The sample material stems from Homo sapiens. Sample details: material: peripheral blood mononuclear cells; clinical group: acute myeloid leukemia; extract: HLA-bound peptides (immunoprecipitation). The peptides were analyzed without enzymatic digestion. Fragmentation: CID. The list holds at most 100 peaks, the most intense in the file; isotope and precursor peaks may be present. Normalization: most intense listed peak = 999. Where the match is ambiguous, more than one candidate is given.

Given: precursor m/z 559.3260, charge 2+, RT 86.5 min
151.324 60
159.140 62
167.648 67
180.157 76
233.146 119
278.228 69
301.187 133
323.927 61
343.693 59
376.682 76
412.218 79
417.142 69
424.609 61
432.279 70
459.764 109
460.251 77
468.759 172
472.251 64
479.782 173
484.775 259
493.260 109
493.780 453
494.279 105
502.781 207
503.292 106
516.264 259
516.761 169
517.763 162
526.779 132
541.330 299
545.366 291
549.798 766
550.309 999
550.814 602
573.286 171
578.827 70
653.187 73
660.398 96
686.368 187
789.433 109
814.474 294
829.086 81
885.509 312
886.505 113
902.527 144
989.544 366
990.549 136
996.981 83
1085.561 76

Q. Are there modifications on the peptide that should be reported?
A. The answer is no.

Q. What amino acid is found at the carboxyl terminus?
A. Leucine or isoleucine (L/I).

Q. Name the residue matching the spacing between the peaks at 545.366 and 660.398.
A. The separation is 115.032, consistent with aspartate (D) at residue mass 115.027.

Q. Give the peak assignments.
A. 233.146: y2 +TL, 432.279: y4 +KA, 545.366: y5 +L, 660.398: y6 +D, 789.433: y7 +E, 902.527: y8 +L, 989.544: y9 +S, 573.286: b5, 686.368: b6 +L, 343.693: b6++, 814.474: b7 +K, 885.509: b8 +A, 493.780: b9++ +T, 484.775: b9-H2O++, 301.187: int(KAT), 494.279: b9++ 13C, 886.505: b8 13C, 990.549: y9 13C

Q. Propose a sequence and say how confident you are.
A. KSLEDLKATL [99%]

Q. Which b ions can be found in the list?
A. b5, b6, b7, b8 and b9.

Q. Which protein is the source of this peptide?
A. CAP-Gly domain-containing linker protein 2 (CLIP2, Q9UDT6), residues 626 to 635.

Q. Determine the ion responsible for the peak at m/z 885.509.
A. m/z: 885.509 | Ion: b8 | Description: the first 8 residues (KSLEDLKA), charge 1+

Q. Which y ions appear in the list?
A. y2, y4, y5, y6, y7, y8 and y9.